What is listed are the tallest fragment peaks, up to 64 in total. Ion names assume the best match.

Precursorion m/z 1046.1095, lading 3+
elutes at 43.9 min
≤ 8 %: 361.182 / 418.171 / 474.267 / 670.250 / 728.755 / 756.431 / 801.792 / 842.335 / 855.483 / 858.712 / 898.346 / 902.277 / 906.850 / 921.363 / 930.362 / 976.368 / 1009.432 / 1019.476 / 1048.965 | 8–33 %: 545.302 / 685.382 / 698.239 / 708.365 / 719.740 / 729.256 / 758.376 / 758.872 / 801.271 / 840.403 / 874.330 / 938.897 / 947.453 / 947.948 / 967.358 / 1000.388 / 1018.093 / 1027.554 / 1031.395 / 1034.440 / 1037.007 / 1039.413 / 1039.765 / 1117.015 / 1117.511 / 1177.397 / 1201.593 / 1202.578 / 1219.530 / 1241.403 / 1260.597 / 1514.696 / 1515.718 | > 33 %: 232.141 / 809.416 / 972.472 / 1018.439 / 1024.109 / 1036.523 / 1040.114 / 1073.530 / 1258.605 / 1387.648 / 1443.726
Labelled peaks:
ion	m/z
y2	232.141
y3	361.182
b4	418.171
y4	474.267
y5	545.302
y6	708.365
y13(2+)	758.376
y7	809.416
y16(2+)	947.948
y8	972.472
prec-18(3+)	1040.114
y18(2+)	1048.965
y9	1073.530
y19(2+)	1117.511
y10	1201.593
y11	1258.605
y12	1387.648
y13	1515.718
ID: C[Carbamidomethyl]TVGC[Carbamidomethyl]HGMHSDQ[Deamidated]SYKEGQTYTYALEGR (very likely, 85%); else C[Carbamidomethyl]TVGC[Carbamidomethyl]HGMHSDQSYKEGQTYTYALEGR selected as M+1 (long shot, 5%)
Either deamidation, or the instrument picked a heavier isotope.
Molecular formula: C130H194N38O47S3
Mass error: -1.7 ppm
Explained intensity: 41%
Cleavages seen: 16 of 26
Protein match: Apolipophorins (100120378, A0A7M7G5E8)
Observed mass: 3135.307 Da

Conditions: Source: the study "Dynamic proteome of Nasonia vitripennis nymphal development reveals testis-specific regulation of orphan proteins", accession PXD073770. Biological source: Nasonia vitripennis. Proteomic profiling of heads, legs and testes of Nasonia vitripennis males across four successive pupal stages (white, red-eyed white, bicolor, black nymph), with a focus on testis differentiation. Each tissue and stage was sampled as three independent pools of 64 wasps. Peptides were produced with trypsin as the protease. The instrument used was Q Exactive HF.